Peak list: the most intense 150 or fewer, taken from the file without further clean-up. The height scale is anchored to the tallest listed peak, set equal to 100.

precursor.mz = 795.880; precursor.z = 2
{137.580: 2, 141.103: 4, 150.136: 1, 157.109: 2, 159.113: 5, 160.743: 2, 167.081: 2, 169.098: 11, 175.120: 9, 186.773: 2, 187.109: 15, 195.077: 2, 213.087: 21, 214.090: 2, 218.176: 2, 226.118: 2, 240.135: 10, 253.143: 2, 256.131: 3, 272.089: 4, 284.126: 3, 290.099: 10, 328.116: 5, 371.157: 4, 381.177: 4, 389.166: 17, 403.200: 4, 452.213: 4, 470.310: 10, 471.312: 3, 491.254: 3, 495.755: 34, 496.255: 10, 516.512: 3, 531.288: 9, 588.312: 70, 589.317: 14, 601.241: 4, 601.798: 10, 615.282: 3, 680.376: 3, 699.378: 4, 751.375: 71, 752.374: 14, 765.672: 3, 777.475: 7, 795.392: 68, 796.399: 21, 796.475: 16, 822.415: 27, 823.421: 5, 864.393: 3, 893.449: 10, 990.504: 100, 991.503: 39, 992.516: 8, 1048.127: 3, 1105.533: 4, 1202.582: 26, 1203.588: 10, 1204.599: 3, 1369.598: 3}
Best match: VSSDPDPAAYPSTAGR (confidence 0.99)
Calculated monoisotopic mass: 1589.7322 Da; Explained intensity: 76%; Protein match: C-Jun-amino-terminal kinase-interacting protein 1 (MAPK8IP1, Q9UQF2); Protein's organism: Homo sapiens; Neutral mass: 1589.745 Da; Order taken from the database: V1-S2, S3-D4, S12-G15
Matched peaks: 157.109 y(1)-H2O; 159.113 a(2); 169.098 b(2)-H2O; 175.120 y(1); 187.109 b(2); 213.087 internal DP; 214.090 internal DP isotope; 240.135 internal PAA; 256.131 b(3)-H2O; 272.089 internal SSD-H2O; 284.126 internal DPA; 290.099 internal SSD; 328.116 internal DPD; 371.157 b(4)-H2O; 381.177 internal PDPA; 389.166 b(4); 403.200 y(8)-NH3²⁺; 452.213 internal PDPAA; 491.254 y(5); 495.755 y(10)²⁺; 496.255 y(10)²⁺ isotope; 588.312 y(6); 589.317 y(6) isotope; 601.241 b(6); 601.798 y(12)²⁺; 615.282 internal PDPAAY; 751.375 y(7); 752.374 y(7) isotope; 822.415 y(8); 823.421 y(8) isotope; 893.449 y(9); 990.504 y(10); 991.503 y(10) isotope; 1105.533 y(11); 1202.582 y(12); 1203.588 y(12) isotope; 1204.599 y(12) 2nd isotope

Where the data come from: Origin (species): Homo sapiens. Fragmentation by HCD.